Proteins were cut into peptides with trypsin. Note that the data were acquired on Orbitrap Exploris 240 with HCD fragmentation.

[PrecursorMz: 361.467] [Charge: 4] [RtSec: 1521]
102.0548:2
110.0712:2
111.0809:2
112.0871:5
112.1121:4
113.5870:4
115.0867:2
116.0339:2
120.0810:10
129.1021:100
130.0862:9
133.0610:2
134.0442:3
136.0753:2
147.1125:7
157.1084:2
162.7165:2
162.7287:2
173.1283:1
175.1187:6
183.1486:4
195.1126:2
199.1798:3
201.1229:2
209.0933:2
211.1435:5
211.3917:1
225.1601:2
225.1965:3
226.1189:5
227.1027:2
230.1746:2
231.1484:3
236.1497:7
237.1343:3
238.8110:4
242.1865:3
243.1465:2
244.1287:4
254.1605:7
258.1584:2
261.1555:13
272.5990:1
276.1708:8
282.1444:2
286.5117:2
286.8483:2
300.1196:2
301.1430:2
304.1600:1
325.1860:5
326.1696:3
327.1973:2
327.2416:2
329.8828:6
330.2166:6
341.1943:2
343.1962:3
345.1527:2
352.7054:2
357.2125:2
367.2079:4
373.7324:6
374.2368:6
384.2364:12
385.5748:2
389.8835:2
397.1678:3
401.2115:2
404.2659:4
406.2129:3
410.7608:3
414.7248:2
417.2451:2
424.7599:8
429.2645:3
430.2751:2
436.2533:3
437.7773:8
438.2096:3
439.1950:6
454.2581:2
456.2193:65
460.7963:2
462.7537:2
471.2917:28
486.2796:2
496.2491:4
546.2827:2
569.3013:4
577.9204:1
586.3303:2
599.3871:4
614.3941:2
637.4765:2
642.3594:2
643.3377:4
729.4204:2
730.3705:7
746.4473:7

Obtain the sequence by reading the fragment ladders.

A precursor at m/z 361.467 with charge 4+ means a neutral mass of 1441.839 Da.

We read the y series from the C-terminus, starting from water plus a proton (19.018):
y1 147.1125: +128.0947 = K
y2 261.1555: +114.0430 = N
y3 374.2368: +113.0813 = L/I
y4 471.2917: +97.0549 = P
y5 599.3871: +128.0954 = K
y6 746.4473: +147.0602 = F
Interval from the last y ion to the full peptide (MH+): 696.40 = a gap of unknown composition

We read the b series from the N-terminus, starting from a proton (1.007):
b2 254.1605: +253.1532 = a gap that fits P + R (order open)
b3 341.1943: +87.0338 = S
b4 456.2193: +115.0250 = D
b5 569.3013: +113.0820 = L/I

Across the two ladders, b 569.3013 to the complement of y 746.4473: 128.10 = K

Partial sequence: [253.1532]SDLKFKPLNK. Leu and Ile weigh the same, so both are written L.

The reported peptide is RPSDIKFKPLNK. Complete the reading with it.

The gap of 253.1532 is RP, calculated 253.154.
Total: 1441.841 Da calculated, 1441.839 Da from the precursor.

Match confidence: 99%
Ion assignments: 147.1125 [y1]; 261.1555 [y2]; 374.2368 [y3]; 471.2917 [y4]; 236.1497 [y4++]; 599.3871 [y5]; 746.4473 [y6]; 373.7324 [y6++]; 437.7773 [y7++]; 329.8828 [y8+++]; 254.1605 [b2]; 341.1943 [b3]; 456.2193 [b4]; 569.3013 [b5]; 357.2125 [b9+++]; 129.1021 [y1-H2O]; 130.0862 [y1-NH3]; 243.1465 [y2-H2O]; 244.1287 [y2-NH3]; 429.2645 [y7-NH3++]; 237.1343 [b2-NH3]; 438.2096 [b4-H2O]; 439.1950 [b4-NH3]; 183.1486 [int(PL-CO)]; 211.1435 [int(PL)]; 242.1865 [int(IK)]; 276.1708 [int(KF)]; 300.1196 [int(PSD)]; 325.1860 [int(PLN)]; 404.2659 [int(KFK)]; 112.0871 [R-NH3 immonium]; 120.0810 [F immonium]; 330.2166 [y8+++ M+1]